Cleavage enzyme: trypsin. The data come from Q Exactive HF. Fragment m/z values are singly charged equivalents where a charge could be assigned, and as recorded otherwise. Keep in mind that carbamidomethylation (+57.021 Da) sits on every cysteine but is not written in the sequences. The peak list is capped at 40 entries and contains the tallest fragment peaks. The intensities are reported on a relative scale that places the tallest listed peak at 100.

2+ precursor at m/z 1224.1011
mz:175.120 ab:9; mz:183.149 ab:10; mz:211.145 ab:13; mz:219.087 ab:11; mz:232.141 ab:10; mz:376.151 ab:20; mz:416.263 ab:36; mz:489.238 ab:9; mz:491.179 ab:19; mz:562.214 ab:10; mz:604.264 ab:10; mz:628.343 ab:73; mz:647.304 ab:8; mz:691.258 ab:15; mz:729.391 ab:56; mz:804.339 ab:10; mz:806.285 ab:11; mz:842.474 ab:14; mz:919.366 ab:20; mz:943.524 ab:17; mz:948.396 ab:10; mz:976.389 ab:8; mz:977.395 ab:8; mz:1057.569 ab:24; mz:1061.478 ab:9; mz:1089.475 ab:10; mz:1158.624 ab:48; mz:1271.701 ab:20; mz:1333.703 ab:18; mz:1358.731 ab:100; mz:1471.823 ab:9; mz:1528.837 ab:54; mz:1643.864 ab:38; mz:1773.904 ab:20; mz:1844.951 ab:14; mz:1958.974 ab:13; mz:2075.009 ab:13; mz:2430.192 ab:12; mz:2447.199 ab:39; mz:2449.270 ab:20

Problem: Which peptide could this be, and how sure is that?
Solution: LPYDDAEDGISLTNTITPDALGR (99%)

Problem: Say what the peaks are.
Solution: 175.120 y1, 183.149 a2, 211.145 b2, 232.141 y2, 376.151 int PYD, 416.263 y4, 489.238 b4, 491.179 int PYDD, 562.214 int PYDDA, 604.264 b5, 628.343 y6, 691.258 int PYDDAE, 729.391 y7, 804.339 b7, 842.474 y8, 919.366 b8, 943.524 y9, 948.396 a9, 976.389 b9, 977.395 b9 M+1, 1057.569 y10, 1061.478 a10, 1089.475 b10, 1158.624 y11, 1271.701 y12, 1358.731 y13, 1471.823 y14, 1528.837 y15, 1643.864 y16, 1958.974 y19, 2447.199 parent